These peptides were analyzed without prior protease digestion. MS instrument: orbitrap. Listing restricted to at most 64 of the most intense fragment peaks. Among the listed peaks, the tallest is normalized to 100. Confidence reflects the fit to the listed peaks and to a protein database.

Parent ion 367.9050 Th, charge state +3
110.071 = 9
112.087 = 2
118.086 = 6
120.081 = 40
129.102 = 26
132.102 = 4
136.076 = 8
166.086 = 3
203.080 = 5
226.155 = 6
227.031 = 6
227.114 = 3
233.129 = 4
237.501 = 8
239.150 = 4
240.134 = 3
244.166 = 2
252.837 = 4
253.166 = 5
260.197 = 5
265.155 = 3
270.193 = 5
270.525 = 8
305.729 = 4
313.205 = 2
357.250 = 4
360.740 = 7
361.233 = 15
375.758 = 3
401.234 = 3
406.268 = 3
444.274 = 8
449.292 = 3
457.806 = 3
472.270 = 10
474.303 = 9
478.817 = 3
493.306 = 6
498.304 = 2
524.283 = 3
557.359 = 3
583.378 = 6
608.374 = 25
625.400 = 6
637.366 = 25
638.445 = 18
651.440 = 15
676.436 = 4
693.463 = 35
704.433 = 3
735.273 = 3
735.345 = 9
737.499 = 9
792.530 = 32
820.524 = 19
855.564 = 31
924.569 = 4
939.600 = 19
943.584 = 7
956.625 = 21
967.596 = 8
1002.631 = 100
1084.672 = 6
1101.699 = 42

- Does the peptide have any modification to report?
  None.

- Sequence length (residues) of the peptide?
  A total of 9 residues.

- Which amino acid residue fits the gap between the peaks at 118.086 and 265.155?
  Measured gap 147.069 versus residue mass 147.068: a match to phenylalanine (F).

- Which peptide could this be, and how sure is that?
  RRVGRIVFV
ID confidence: near certain, 99%

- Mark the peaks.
  112.087,immonium R-NH3
118.086,y1
120.081,immonium F
265.155,y2
313.205,b2
360.740,b6-H2O 2+
361.233,b6-NH3 2+
608.374,b5-NH3
625.400,b5
820.524,b7-NH3
967.596,b8-NH3
1101.699,p

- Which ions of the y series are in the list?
  y1 and y2.

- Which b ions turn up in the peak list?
  b2 and b5.

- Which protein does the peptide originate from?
  3-ketodihydrosphingosine reductase (KDSR, Q06136), residues 163 to 171.